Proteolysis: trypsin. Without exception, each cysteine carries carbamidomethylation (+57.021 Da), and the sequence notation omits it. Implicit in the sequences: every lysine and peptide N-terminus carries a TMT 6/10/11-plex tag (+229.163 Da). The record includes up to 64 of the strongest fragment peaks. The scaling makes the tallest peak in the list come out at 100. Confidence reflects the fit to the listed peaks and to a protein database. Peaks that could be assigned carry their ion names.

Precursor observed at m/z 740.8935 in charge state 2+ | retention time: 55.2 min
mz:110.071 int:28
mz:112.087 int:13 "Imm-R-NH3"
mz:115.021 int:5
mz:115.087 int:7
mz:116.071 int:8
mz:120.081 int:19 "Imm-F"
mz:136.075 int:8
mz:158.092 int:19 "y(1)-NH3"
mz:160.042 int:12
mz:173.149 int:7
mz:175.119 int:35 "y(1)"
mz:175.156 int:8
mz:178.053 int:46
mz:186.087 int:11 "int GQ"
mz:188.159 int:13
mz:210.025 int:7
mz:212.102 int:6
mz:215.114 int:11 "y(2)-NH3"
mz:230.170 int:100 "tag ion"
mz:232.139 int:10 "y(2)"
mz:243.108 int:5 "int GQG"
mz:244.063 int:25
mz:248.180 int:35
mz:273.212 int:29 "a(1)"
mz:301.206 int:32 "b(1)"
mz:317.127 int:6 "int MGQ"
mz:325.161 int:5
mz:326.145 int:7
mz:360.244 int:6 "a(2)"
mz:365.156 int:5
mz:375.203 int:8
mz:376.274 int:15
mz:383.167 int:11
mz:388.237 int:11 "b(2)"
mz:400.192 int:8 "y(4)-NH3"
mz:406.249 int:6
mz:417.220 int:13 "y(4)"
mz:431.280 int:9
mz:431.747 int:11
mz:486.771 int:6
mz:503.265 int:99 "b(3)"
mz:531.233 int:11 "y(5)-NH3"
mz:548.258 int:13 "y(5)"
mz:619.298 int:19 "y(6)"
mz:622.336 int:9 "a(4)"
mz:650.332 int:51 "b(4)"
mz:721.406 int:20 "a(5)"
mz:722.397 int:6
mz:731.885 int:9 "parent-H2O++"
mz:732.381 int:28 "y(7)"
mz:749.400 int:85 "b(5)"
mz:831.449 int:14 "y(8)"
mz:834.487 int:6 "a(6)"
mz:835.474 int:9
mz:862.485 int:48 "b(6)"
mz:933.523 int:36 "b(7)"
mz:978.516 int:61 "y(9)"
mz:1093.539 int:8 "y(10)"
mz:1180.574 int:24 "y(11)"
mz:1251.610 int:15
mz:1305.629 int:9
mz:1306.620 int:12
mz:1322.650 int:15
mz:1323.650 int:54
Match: ASDFVLAMGQGR [0.99]
Modified residues: only the fixed ones; Molecular formula: C61[13C]4H106N17[15N]O19S; Error: +1.2 ppm; Intensity explained: 68%; Backbone bonds with an ion: 10 of 11; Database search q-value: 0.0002; Order not shown by the fragments: G9-Q10